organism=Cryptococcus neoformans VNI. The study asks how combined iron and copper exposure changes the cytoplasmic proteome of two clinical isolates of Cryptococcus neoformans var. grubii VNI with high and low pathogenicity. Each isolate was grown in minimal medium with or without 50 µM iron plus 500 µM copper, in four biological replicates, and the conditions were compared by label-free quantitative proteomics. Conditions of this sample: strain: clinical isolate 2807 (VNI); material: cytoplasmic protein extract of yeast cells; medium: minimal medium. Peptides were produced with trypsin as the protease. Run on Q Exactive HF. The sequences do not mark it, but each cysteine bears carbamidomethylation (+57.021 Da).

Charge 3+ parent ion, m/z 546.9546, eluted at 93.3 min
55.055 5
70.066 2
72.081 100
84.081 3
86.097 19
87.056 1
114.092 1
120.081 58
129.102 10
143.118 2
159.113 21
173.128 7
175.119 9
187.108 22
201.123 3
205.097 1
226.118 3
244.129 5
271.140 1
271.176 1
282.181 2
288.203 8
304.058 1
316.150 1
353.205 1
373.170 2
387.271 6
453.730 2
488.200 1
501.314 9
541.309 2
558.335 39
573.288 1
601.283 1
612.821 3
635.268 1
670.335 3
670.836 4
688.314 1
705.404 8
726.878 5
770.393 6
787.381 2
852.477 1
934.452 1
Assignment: VSIDKEDFFGNVLR
Confidence in the match: near certain, 99%
Mods: none
Chemical formula: C74H115N19O23
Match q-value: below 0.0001
Protein: Endothelin-converting enzyme (CNAG_03935, J9VP38)
Protein positions: 664-677
Precursor neutral mass: 1637.842 Da
Stretches of unproven order: K5-D7
Matched peaks: imm. V = 72.081 | imm. K-NH3 = 84.081 | imm. L/I = 86.097 | imm. N = 87.056 | imm. F = 120.081 | a2 = 159.113 | internal SI-CO = 173.128 | y1 = 175.119 | b2 = 187.108 | internal SI = 201.123 | internal FG = 205.097 | internal DK = 244.129 | internal GNV = 271.140 | y2-NH3 = 271.176 | b3-H2O = 282.181 | y2 = 288.203 | internal SID = 316.150 | y6²⁺ = 353.205 | internal DKE = 373.170 | y3 = 387.271 | internal DKED = 488.200 | y4 = 501.314 | y5-NH3 = 541.309 | y5 = 558.335 | y10²⁺ = 612.821 | y11²⁺ = 670.335 | y11²⁺ isotope = 670.836 | y6 = 705.404 | y12²⁺ = 726.878 | y13²⁺ = 770.393 | b7 = 787.381 | y7 = 852.477 | b8 = 934.452